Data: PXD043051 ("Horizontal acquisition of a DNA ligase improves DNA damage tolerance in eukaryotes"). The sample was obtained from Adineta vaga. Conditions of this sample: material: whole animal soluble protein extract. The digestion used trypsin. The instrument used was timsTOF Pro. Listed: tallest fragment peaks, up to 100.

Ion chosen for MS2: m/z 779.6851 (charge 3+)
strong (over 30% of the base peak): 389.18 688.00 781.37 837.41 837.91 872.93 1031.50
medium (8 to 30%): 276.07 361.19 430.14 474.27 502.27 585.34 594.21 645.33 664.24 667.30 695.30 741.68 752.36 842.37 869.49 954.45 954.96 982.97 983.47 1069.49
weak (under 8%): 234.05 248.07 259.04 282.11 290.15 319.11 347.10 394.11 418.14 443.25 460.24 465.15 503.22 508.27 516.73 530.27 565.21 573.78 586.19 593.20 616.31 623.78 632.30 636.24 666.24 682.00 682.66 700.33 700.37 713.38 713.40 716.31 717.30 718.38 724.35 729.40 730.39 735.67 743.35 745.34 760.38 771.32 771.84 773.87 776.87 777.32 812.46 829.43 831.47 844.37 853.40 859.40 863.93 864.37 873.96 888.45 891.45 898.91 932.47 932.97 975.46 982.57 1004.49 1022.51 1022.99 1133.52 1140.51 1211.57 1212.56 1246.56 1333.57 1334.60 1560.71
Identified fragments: 361.19 is y2 +WR; 508.27 is y3 +F; 645.33 is y4 +H; 888.45 is y6 +KD; 1246.56 is y10; 623.78 is y10²⁺; 1333.57 is y11 +S; 667.30 is y11²⁺; 752.36 is y13²⁺ +GL; 1560.71 is y14 +G; 837.41 is y15²⁺ +I; 872.93 is y16²⁺ +A; 954.45 is y17²⁺ +Y; 982.97 is y18²⁺ +G; 1031.50 is y19²⁺ +P; 688.00 is y19³⁺; 276.07 is b2 +DC(cam); 430.14 is b4 +PG; 593.20 is b5 +Y; 664.24 is b6 +A; 777.32 is b7 +I; 743.35 is y13-H2O²⁺; 863.93 is y16-H2O²⁺; 1022.51 is y19-H2O²⁺; 1022.99 is y19-NH3²⁺; 248.07 is a2; 565.21 is a5; 636.24 is a6; 389.18 is internal PGYA; 502.27 is internal PGYAI; 837.91 is y15²⁺ isotope; 983.47 is y18²⁺ isotope
Hits:
  DC(cam)PGYAIGGLSGGEDKDHFWR (99%)
Modifications: carbamidomethylation on C2 | Precursor error: +2.3 ppm | Matched intensity: 56% | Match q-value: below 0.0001 | Stretches of unproven order: D1-C2, G9-L10, G12-D15, K16-D17, W20-R21